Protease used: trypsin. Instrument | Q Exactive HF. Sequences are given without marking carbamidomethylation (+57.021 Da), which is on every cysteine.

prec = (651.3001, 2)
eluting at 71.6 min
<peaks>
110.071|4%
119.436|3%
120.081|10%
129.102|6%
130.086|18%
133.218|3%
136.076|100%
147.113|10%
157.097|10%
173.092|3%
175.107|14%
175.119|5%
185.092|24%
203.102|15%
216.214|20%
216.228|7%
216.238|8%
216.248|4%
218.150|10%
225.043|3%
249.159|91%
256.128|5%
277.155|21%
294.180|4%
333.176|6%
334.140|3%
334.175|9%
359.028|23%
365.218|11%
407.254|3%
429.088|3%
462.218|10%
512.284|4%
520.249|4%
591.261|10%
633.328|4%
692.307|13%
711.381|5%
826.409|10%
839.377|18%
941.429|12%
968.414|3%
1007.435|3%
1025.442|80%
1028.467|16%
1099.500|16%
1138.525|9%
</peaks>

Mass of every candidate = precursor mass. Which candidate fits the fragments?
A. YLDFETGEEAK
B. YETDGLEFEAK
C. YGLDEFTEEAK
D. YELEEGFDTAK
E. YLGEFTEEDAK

Option E, YLGEFTEEDAK.

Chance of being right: 99%
Peak identities: {"Imm-Y": 136.076, "a2": 249.159, "y9": 1025.442, "b2": 277.155, "y1-NH3": 130.086, "y7": 839.377, "y6": 692.307, "y1": 147.113, "y5": 591.261, "y2": 218.150, "y4": 462.218, "Imm-F": 120.081, "y10": 1138.525, "b3": 334.175, "y3": 333.176, "y1-H2O": 129.102, "y8": 968.414, "y9-H2O": 1007.435, "internal-GEF": 334.140}